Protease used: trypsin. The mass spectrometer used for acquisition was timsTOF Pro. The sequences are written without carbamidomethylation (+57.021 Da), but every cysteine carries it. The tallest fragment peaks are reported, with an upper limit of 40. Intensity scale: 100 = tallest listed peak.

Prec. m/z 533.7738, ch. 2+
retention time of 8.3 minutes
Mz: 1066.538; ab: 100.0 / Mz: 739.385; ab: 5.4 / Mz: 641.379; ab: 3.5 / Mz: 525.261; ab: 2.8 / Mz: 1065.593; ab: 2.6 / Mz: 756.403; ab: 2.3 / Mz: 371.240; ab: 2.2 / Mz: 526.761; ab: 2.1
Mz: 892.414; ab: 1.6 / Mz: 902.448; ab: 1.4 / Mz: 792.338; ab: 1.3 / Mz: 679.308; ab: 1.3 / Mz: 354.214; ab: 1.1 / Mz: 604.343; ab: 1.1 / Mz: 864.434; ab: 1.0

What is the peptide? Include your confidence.
FYDNRPVR - 99%

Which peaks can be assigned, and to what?
354.214 → y3-NH3
371.240 → y3
525.261 → precursor-NH3++
641.379 → y5
739.385 → y6-NH3
756.403 → y6
864.434 → a7
892.414 → b7
902.448 → y7-NH3
1066.538 → precursor

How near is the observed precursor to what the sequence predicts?
By calculation the m/z is 533.7751, which means an error of -2.4 ppm.

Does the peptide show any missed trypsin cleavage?
None.

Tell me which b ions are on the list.
b7.